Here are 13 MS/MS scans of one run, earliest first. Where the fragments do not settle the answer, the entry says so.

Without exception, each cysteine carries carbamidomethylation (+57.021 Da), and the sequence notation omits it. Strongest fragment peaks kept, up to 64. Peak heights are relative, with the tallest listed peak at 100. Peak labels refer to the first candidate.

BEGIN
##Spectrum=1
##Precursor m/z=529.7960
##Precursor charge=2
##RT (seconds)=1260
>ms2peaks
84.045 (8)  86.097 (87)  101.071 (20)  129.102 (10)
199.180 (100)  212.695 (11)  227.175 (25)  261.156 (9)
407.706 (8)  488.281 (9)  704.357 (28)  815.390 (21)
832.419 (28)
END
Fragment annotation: 261.156 is y2 +NK | 488.281 is y4 +VQ | 704.357 is y6 +SE | 832.419 is y7 +Q | 227.175 is b2 +LI | 129.102 is y1-H2O | 815.390 is y7-NH3 | 407.706 is y7-H2O++ | 199.180 is a2 | 84.045 is imm E-H2O | 86.097 is imm L/I | 101.071 is imm Q
Peptide: LIQSEVQNK [99%]
Elemental formula: C45H79N13O16
Monoisotopic mass: 1057.5768 Da
Precursor neutral mass: 1057.577 Da
Order taken from the database: S4-E5, V6-Q7, N8-K9

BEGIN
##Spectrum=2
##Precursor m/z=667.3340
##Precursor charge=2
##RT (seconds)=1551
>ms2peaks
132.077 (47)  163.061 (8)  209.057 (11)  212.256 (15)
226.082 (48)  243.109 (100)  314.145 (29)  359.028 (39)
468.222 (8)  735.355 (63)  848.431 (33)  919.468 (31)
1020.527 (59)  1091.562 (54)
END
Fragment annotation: 735.355 is y7 | 848.431 is y8 +I | 919.468 is y9 +A | 1020.527 is y10 +T | 1091.562 is y11 +A | 243.109 is b2 +NQ | 314.145 is b3 +A | 226.082 is b2-NH3 | 468.222 is b5-H2O
Peptide: NQATAIGTEEATK [90%]
Elemental formula: C54H92N16O23
Monoisotopic mass: 1332.6521 Da
Precursor neutral mass: 1332.653 Da
Order taken from the database: N1-Q2, G7-K13

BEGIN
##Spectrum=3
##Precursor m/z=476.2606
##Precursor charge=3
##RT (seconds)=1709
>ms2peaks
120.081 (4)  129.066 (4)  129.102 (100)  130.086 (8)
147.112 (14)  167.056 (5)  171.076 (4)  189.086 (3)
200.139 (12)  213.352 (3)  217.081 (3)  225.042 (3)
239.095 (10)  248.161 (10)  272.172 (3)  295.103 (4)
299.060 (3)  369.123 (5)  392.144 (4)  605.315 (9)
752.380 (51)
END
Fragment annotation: -
Peptide: unassigned
Precursor neutral mass: 1425.760 Da

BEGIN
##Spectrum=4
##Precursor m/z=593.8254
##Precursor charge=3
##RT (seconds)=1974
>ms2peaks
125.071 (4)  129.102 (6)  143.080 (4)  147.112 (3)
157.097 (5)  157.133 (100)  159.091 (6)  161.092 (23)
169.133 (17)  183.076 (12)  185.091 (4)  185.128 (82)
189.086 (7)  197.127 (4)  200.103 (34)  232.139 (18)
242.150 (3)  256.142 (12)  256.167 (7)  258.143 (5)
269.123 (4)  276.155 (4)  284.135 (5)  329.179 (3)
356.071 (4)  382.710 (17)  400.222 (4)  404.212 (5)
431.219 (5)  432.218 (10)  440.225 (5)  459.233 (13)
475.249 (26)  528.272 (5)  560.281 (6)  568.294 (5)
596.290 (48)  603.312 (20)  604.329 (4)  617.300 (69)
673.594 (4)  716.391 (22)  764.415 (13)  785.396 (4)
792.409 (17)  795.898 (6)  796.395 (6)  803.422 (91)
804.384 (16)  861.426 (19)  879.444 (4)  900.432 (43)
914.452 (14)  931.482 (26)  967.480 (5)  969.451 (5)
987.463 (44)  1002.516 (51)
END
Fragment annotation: -
Peptide: no peptide assigned
Precursor neutral mass: 1778.454 Da
Several fragments fit a peptide of similar m/z: TSGGRHPVSPWGQAEGR, 3+, precursor 593.63. Ions: 189.086 is b2 | 232.139 is y2 | 432.218 is y4 | 459.233 is b5 | 560.281 is y5 | 596.290 is b6 | 617.300 is y6 | 792.409 is b8 | 879.444 is b9 | 900.432 is y8 | 987.463 is y9

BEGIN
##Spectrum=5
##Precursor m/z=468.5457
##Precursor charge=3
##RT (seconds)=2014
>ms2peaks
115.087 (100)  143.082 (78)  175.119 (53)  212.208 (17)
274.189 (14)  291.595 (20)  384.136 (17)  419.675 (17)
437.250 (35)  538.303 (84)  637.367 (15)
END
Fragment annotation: 175.119 is y1 +R | 143.082 is b2 +AA | 115.087 is a2
Peptide: AAAPDAGAMESGAER [60%]
Precursor neutral mass: 1402.615 Da

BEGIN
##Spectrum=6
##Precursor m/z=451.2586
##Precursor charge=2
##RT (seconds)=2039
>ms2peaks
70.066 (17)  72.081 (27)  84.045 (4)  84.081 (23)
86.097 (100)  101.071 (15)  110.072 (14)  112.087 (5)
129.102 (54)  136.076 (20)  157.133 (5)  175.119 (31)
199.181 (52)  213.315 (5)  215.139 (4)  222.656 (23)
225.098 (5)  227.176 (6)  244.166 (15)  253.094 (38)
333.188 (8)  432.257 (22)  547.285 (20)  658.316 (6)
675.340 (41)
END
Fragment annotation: 175.119 is y1 +R | 333.188 is y3 +AS | 432.257 is y4 +V | 547.285 is y5 +D | 675.340 is y6 +Q | 227.176 is b2 +LL | 658.316 is y6-NH3 | 199.181 is a2 | 72.081 is imm V | 84.045 is imm Q-NH3 | 86.097 is imm L/I | 101.071 is imm Q | 112.087 is imm R-NH3
Peptide: LLQDVASR [99%]
Elemental formula: C38H68N12O13
Monoisotopic mass: 900.5029 Da
Precursor neutral mass: 900.503 Da
Order taken from the database: A6-S7

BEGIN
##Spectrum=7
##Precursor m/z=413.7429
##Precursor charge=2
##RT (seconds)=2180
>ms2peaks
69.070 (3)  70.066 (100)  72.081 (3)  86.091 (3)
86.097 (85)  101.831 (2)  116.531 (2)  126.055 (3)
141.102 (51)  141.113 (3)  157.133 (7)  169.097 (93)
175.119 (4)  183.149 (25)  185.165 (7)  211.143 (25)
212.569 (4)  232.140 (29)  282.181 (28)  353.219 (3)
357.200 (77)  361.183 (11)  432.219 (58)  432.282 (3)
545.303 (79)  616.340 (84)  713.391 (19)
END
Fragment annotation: 175.119 is y1 +R | 232.140 is y2 +G | 361.183 is y3 +E | 432.219 is y4 +A | 545.303 is y5 +I | 616.340 is y6 +A | 713.391 is y7 +P | 357.200 is y7++ | 211.143 is b2 +IP | 282.181 is b3 +A | 183.149 is a2 | 141.102 is int PA-CO | 169.097 is int PA | 353.219 is int PAIA | 70.066 is imm P | 86.097 is imm L/I
Peptide: IPAIAEGR [99%]
Elemental formula: C36H63N11O11
Monoisotopic mass: 825.4709 Da
Precursor neutral mass: 825.471 Da
Order taken from the database: none

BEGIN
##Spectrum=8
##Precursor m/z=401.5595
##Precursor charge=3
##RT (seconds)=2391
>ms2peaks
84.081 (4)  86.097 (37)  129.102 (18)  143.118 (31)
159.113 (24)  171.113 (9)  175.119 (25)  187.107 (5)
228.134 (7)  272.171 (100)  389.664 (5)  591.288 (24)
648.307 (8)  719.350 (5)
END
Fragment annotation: 175.119 is y1 +R | 272.171 is y2 +P | 171.113 is b2 +VA | 228.134 is b3 +G | 143.118 is a2 | 591.288 is int PLQHD | 86.097 is imm L/I
Peptide: VAGLPLQHDPR [90%]
Elemental formula: C53H87N17O15
Monoisotopic mass: 1201.6568 Da
Precursor neutral mass: 1201.657 Da
Order taken from the database: V1-A2, L4-D9

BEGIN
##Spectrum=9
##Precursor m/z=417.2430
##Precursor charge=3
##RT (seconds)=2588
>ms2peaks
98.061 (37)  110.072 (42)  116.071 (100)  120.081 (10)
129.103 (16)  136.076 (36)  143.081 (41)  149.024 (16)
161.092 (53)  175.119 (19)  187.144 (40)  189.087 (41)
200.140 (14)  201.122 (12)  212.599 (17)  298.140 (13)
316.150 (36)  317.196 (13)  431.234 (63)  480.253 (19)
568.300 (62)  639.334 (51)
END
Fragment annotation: -
Peptide: no confident match
Precursor neutral mass: 1248.707 Da

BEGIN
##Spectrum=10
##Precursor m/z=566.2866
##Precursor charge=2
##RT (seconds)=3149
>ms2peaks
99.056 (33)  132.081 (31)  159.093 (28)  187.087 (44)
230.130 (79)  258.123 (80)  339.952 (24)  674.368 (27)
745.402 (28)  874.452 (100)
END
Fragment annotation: 674.368 is y6 | 745.402 is y7 +A | 874.452 is y8 +E | 258.123 is b2 +AW | 230.130 is a2 | 159.093 is imm W
Peptide: AWEAPETLSK [90%]
Elemental formula: C51H78N12O17
Monoisotopic mass: 1130.5608 Da
Precursor neutral mass: 1130.559 Da
Order taken from the database: A1-W2, P5-K10

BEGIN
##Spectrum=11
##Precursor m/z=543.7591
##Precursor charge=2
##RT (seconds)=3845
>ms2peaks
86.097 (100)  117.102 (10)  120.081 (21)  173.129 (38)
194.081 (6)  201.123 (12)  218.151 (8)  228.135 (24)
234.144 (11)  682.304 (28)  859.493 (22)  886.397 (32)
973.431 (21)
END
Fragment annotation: 234.144 is y2 +SK | 682.304 is y6 | 886.397 is y8 +GF | 973.431 is y9 +S | 201.123 is b2 +LS | 173.129 is a2 | 86.097 is imm L/I | 120.081 is imm F
Peptide: LSGFGDFESK [90%]
Elemental formula: C49H71N11O17
Monoisotopic mass: 1085.5029 Da
Precursor neutral mass: 1085.504 Da
Order taken from the database: G3-F4, G5-E8, S9-K10

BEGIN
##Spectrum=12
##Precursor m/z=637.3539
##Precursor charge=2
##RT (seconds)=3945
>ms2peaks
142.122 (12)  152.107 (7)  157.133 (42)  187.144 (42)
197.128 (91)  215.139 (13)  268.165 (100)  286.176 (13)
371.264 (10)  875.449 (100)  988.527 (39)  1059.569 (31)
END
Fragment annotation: 875.449 is y9 | 988.527 is y10 +I | 1059.569 is y11 +A | 215.139 is b2 +LT | 286.176 is b3 +A | 197.128 is b2-H2O | 268.165 is b3-H2O | 187.144 is a2
Peptide: LTAIGTDAAEALK [90%]
Elemental formula: C55H96N14O20
Monoisotopic mass: 1272.6925 Da
Precursor neutral mass: 1272.693 Da
Order taken from the database: L1-T2, G5-K13

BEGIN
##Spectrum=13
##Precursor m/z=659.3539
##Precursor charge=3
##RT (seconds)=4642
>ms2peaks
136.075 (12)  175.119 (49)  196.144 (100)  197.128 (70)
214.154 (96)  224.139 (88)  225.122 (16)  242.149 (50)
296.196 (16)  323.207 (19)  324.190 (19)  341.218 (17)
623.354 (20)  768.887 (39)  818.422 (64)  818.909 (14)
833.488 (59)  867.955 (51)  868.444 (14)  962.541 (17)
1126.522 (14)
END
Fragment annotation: 175.119 is y1 +R | 623.354 is y5 | 833.488 is y7 +PI | 768.887 is y13++ | 818.422 is y14++ +V | 867.955 is y15++ +V | 242.149 is b2 +QL | 341.218 is b3 +V | 224.139 is b2-H2O | 225.122 is b2-NH3 | 323.207 is b3-H2O | 324.190 is b3-NH3 | 214.154 is a2 | 136.075 is imm Y
Peptide: QLVVSSERDEPITAYLR [90%]
Elemental formula: C86H142N24O29
Monoisotopic mass: 1975.0375 Da
Precursor neutral mass: 1975.040 Da
Order taken from the database: Q1-L2, S5-E10, P11-I12, T13-L16

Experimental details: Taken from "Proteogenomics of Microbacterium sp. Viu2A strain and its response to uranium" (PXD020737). The biological source of the sample is Microbacterium sp. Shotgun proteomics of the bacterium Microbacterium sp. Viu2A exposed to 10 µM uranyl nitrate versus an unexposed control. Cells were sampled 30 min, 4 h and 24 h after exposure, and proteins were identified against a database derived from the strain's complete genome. Experimental condition: strain: Viu2A. Digestion of the proteins employed trypsin. Acquisition instrument: Q Exactive HF.